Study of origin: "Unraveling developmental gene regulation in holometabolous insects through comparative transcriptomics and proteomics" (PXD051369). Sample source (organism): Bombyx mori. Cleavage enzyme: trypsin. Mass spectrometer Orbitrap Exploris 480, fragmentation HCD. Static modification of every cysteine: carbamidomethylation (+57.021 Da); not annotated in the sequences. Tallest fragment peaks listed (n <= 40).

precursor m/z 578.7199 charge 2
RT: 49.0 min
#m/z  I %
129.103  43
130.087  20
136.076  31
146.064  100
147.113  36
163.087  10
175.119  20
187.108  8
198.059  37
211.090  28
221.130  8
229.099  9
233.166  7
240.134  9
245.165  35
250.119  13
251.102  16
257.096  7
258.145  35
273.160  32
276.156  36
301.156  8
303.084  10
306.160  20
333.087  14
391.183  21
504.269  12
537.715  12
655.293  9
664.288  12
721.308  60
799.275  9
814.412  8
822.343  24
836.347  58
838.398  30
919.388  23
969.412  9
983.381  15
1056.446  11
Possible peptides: {"[Acetyl]-MM[Oxidation]DGCLDEK": 0.80}
Neutral mass: 1155.425 Da
Marked peaks: 147.113: y1; 276.156: y2; 391.183: y3; 504.269: y4; 836.347: y7; 983.381: y8; 129.103: y1-18; 130.087: y1-17; 258.145: y2-18; 919.388: y8-64; 257.096: b2-64; 303.084: b2-18; 146.064: a1; 333.087: int DGC